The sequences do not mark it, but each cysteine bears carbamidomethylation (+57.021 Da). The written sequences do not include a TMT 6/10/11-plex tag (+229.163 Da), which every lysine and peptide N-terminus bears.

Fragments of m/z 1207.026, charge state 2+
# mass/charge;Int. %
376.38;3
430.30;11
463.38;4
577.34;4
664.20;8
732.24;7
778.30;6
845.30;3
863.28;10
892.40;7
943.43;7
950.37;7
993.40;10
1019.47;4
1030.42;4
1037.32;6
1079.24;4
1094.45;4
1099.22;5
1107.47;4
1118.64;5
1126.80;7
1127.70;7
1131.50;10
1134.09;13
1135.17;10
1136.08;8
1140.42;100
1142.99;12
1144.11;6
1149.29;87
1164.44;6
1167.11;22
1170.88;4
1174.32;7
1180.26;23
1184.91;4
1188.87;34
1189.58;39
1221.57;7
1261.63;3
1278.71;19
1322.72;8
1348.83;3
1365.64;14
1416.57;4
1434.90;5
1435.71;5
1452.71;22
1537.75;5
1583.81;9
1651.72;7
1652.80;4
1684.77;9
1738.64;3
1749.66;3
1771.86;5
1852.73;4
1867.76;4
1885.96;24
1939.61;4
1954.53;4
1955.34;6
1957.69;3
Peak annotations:
y18 1885.96
y13 1452.71
y11 1278.71
y12 1365.64
b2-H3PO4 430.30
b7-H3PO4 863.28
y7 993.40
y15 1684.77
y14 1583.81
b13-H3PO4 1322.72
y4 664.20
y6 892.40
b6-H3PO4 732.24
b8-H3PO4 950.37
b10-H2O 1174.32
b16-H3PO4 1651.72
y5 778.30
b9-H3PO4 1037.32
b15-H3PO4 1537.75
y16 1771.86
y3 577.34
b18-H3PO4 1852.73
b10-H3PO4 1094.45
b8-H2O 1030.42
b19-H3PO4 1939.61
y18-H2O 1867.76
y2 463.38
b16-H3PO4 iso1 1652.80
y11-NH3 1261.63
y1 376.38
b17-H3PO4 1738.64
b16 1749.66
Best candidate: MS(ph)GGSTMSSGGGNTNNSNSK, 80%; MSGGS(ph)TMSSGGGNTNNSNSK, 15%
Localization is not certain.

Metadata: The specimen is from Homo sapiens. Conditions of this sample: strain: HEK293T; material: cells; extract: phosphopeptide enrichment (Fe-NTA); fraction: 6. The proteins were cleaved with trypsin. Instrument: Orbitrap Fusion Lumos, CID. Expect fragment mass errors of up to 0.5 m/z.